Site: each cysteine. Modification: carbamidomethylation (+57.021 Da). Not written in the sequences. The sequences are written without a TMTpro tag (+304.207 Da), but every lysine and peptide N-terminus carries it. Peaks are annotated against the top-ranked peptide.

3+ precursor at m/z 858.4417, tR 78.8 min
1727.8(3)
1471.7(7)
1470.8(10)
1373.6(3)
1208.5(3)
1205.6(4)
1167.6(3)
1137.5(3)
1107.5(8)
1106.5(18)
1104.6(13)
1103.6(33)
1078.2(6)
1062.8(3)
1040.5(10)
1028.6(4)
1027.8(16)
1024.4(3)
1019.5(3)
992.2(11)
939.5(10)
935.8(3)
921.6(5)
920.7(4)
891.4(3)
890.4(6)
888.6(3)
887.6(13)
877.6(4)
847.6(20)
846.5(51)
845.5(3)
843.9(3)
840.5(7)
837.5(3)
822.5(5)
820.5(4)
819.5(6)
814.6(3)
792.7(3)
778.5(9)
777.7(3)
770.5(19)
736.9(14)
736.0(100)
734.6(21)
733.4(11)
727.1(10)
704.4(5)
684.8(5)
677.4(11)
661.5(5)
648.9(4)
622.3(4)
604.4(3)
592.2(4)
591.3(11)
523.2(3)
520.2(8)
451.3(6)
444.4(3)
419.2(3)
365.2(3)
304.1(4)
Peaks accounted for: 304.1: y2+, 419.2: y3+, 520.2: y4+, 591.3: y5+, 592.2: y5+ isotope, 604.4: b3+, 684.8: b10++, 704.4: y6+, 727.1: y14-H2O++, 733.4: b4+, 734.6: b11++, 736.0: y14++, 819.5: y7+, 820.5: y7+ isotope, 846.5: b5+, 847.6: b5+ isotope, 890.4: y8+, 891.4: y8+ isotope, 992.2: b16++, 1019.5: y9+, 1027.8: b17++, 1078.2: b18++, 1103.6: b7+, 1104.6: b7+ isotope, 1106.5: y10+, 1107.5: y10+ isotope, 1205.6: y11+, 1373.6: y13+, 1470.8: y14+, 1471.7: y14+ isotope, 1727.8: y16+
Peptide candidates:
1. LSVEIPCPPAVSEADLATDER (0.99)
Mods: only the fixed ones
Precursor mass error: +0.7 ppm
Share of listed intensity explained: 69%
Backbone bonds with an ion: 15 of 20
Protein match: Microtubule-associated protein 2 (MAP2, P11137)
Protein positions: 1169-1189
Species: Homo sapiens
Observed mass: 2572.303 Da

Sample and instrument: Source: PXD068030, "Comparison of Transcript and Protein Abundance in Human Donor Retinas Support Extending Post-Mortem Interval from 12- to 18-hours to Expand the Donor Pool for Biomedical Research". Sampled organism(s): Homo sapiens. Proteins were subjected to digestion with trypsin. How were the spectra acquired? On Orbitrap Eclipse, using CID. Low-resolution MS/MS; allow 0.5 m/z on fragment masses.